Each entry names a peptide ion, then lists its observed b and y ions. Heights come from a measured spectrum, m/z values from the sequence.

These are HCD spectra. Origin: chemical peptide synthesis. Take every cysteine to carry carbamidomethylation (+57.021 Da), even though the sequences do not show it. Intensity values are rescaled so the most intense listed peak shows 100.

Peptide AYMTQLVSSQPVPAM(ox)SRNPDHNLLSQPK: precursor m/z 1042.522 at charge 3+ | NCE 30
```
235.108 ... 40 b2
244.166 ... 24 y2
366.148 ... 17 b3
459.256 ... 20 y4
467.196 ... 20 b4
572.340 ... 16 y5
595.254 ... 14 b5
685.424 ... 5 y6
708.339 ... 37 b6
753.395 ... 6 y13^2
807.407 ... 6 b7
910.957 ... 75 y16^2
936.526 ... 36 y8
960.491 ... 6 y17^2
1009.018 ... 100 y18^2
1073.047 ... 5 y19^2
1116.563 ... 22 y20^2
1148.606 ... 5 y10
1160.079 ... 82 y21^2
1209.613 ... 44 y22^2
1266.155 ... 23 y23^2
1380.708 ... 6 y25^2
```

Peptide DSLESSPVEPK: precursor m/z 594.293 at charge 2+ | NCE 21
```
147.113 ... 1 y1
203.066 ... 13 b2
244.166 ... 58 y2
316.150 ... 22 b3
373.208 ... 10 y3
436.722 ... 2 y8^2
445.193 ... 41 b4
493.264 ... 44 y9^2
532.225 ... 12 b5
536.780 ... 3 y10^2
569.329 ... 37 y5
619.257 ... 9 b6
656.361 ... 33 y6
743.393 ... 100 y7
815.378 ... 4 b8
872.436 ... 72 y8
944.421 ... 17 b9
985.520 ... 11 y9
```

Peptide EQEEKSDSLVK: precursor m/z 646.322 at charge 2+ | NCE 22
```
147.113 ... 87 y1
246.181 ... 40 y2
258.108 ... 64 b2
387.151 ... 12 b3
446.297 ... 86 y4
516.194 ... 14 b4
517.772 ... 40 y9^2
523.735 ... 13 b9^2
581.801 ... 87 y10^2
648.356 ... 65 y6
776.451 ... 48 y7
846.348 ... 67 b7
905.494 ... 68 y8
1034.536 ... 100 y9
1046.464 ... 34 b9
1145.532 ... 65 b10
```

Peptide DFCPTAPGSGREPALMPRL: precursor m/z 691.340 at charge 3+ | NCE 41
```
132.102 ... 6 y1
263.103 ... 22 b2
288.203 ... 3 y2
385.256 ... 13 y3
423.133 ... 16 b3
516.296 ... 6 y4
570.321 ... 4 y10^2
613.837 ... 4 y11^2
629.380 ... 4 y5
642.348 ... 11 y12^2
690.874 ... 87 y13^2
700.417 ... 3 y6
726.393 ... 28 y14^2
776.917 ... 25 y15^2
797.470 ... 37 y7
825.443 ... 100 y16^2
905.459 ... 10 y17^2
926.513 ... 7 y8
```

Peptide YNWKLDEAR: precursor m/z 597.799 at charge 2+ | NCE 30
```
175.119 ... 2 y1
246.156 ... 2 y2
278.114 ... 73 b2
375.199 ... 2 y3
459.246 ... 42 y7^2
464.193 ... 28 b3
490.226 ... 7 y4
516.267 ... 33 y8^2
603.310 ... 8 y5
731.405 ... 96 y6
917.484 ... 100 y7
1031.527 ... 16 y8
```

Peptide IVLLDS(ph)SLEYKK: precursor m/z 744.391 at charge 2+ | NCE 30
```
147.113 ... 18 y1
213.160 ... 100 b2
275.208 ... 9 y2
326.244 ... 49 b3
438.271 ... 13 y3
525.231 ... 6 y8^2
554.355 ... 4 b5
567.314 ... 11 y4
581.773 ... 16 y9^2
638.315 ... 66 y10^2
680.398 ... 13 y5
687.849 ... 12 y11^2
934.428 ... 18 y7
1049.455 ... 41 y8
1162.539 ... 36 y9
1275.623 ... 36 y10
```

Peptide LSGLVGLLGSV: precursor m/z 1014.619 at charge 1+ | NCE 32
```
201.123 ... 7 b2
205.118 ... 9 y2
258.145 ... 75 b3
262.140 ... 11 y3
371.229 ... 46 b4
375.224 ... 11 y4
470.297 ... 19 b5
527.319 ... 100 b6
545.329 ... 10 y6
640.403 ... 62 b7
753.487 ... 10 b8
```